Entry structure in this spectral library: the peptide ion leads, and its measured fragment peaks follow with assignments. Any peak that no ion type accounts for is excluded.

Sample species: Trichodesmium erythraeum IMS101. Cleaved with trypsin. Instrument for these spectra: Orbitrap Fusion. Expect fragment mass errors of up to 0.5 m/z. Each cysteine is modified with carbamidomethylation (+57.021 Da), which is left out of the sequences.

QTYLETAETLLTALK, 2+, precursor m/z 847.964
(130.15,20) y1-NH3
(136.09,76) Imm-Y
(147.08,23) y1
(202.05,21) a2
(212.12,53) b2-H2O
(230.12,51) b2
(260.20,29) y2
(331.25,29) y3
(375.09,49) b3-H2O
(393.19,45) b3
(432.22,67) y4
(488.24,34) b4-H2O
(545.39,59) y5
(617.23,31) b5-H2O
(658.44,28) y6
(759.40,60) y7
(790.40,19) b7-NH3
(888.53,42) y8
(889.49,18) y8 13C
(959.52,48) y9
(1019.44,26) b9-H2O
(1060.60,100) y10
(1061.54,47) y10 13C
(1171.60,31) y11-H2O
(1189.68,62) y11
(1190.59,30) y11 13C
(1245.56,24) b11-H2O
(1302.70,29) y12
(1303.69,18) y12 13C
(1465.82,23) y13
Estimated confidence: 0.99

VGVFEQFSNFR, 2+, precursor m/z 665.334
(129.14,23) a2
(157.04,28) b2
(175.13,20) y1
(256.17,25) b3
(304.13,16) y2-H2O
(322.07,12) y2
(419.21,14) y3-NH3
(523.24,47) y4
(670.29,58) y5
(671.28,23) y5 13C
(780.37,14) y6-H2O
(798.32,100) y6
(799.39,29) y6 13C
(927.39,79) y7
(928.40,22) y7 13C
(1074.43,94) y8
(1075.40,60) y8 13C
(1230.54,17) y10
Estimated confidence: 0.99

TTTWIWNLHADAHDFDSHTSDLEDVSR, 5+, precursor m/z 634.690
(157.07,39) y1-H2O
(159.09,95) Imm-W
(175.08,100) y1
(185.11,44) b2-H2O
(203.13,42) b2
(245.10,19) y2-NH3
(286.06,25) b3-H2O
(361.20,76) y3
(476.28,53) y4
(477.24,19) y4 13C
(587.37,24) y15³⁺ or y5-H2O
(605.25,77) y5
(606.27,31) y5 13C
(623.29,28) y11²⁺
(718.36,100) y6
(718.83,51) y19³⁺
(756.66,20) y20³⁺
(816.35,20) y7-NH3
(833.42,55) y7
(834.40,33) y7 13C
(856.63,29) y22³⁺
(880.82,19) y15²⁺
(920.40,98) y8
(921.38,66) y8 13C
(1009.42,35) y18²⁺
(1021.43,96) y9
(1022.41,76) y9 13C
(1077.90,36) y19²⁺
(1158.48,20) y10
(1245.53,21) y11
(1246.49,19) y11 13C
Estimated confidence: 0.99

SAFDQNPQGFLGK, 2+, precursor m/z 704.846
(129.16,7) y1-H2O
(131.06,13) a2
(147.16,7) y1
(159.09,13) b2
(186.16,5) y2-H2O
(204.14,21) y2
(306.10,7) b3
(317.20,22) y3
(421.22,10) b4
(464.28,10) y4
(521.35,37) y5
(522.29,7) y5 13C
(531.21,5) b5-H2O
(543.23,11) y10-H2O²⁺
(632.34,10) y6-NH3
(728.39,6) y7-H2O
(729.42,7) y7-NH3
(746.39,100) y7
(843.41,8) y8-NH3
(860.46,26) y8
(861.43,7) y8 13C
(971.50,14) y9-NH3
(972.47,8) y9-NH3 13C
(988.50,6) y9
(1086.56,6) y10-NH3
(1103.51,19) y10
(1104.55,8) y10 13C
Estimated confidence: 0.99